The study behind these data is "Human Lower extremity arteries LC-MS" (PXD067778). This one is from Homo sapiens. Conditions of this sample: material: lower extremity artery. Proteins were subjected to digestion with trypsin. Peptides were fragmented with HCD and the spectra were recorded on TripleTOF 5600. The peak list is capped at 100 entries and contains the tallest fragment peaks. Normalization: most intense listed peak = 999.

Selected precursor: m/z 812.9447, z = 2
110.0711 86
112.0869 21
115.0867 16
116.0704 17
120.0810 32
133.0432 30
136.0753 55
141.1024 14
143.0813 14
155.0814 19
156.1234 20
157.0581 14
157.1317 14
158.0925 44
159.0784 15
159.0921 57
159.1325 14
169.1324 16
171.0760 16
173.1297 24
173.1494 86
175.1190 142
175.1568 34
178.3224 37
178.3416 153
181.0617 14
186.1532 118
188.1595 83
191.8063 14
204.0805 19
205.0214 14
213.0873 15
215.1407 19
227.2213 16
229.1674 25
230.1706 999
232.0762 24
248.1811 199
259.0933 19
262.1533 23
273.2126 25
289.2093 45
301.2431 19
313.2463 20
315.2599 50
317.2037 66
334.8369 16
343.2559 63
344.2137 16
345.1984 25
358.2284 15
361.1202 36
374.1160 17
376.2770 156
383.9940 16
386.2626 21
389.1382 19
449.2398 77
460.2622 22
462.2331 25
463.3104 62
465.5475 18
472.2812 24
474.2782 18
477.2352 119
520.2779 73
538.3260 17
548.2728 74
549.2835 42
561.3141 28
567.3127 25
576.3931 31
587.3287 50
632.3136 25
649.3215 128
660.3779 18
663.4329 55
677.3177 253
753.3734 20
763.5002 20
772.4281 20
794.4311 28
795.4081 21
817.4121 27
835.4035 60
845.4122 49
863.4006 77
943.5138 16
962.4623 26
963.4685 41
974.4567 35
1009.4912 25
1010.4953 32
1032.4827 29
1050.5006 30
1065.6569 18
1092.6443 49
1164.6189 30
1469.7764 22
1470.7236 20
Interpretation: [+229.1629]-SC[+57.0215]AEWVSLSK[+229.1629] 0.99
PTMs: a TMT 6/10/11-plex tag on the N-terminus, carbamidomethylation on C2 and a TMT 6/10/11-plex tag on K10
Calculated monoisotopic mass: 1623.8696 Da
Share of listed intensity explained: 48%
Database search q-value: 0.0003
Protein match: ATP synthase peripheral stalk subunit d, mitochondrial (ATP5PD, O75947)
Residues whose order the peaks leave open: none
Peaks accounted for: 230.1706 -> tag ion; 677.3177 -> b4; 376.2770 -> y1; 649.3215 -> a4; 477.2352 -> b2; 449.2398 -> a2; 863.4006 -> b5; 548.2728 -> b3; 520.2779 -> a3; 317.2037 -> b1; 463.3104 -> y2; 835.4035 -> a5; 159.0921 -> imm W; 663.4329 -> y4; 289.2093 -> a1; 361.1202 -> C[+57.0215]AE internal; 576.3931 -> y3; 133.0432 -> imm C(cam); 962.4623 -> b6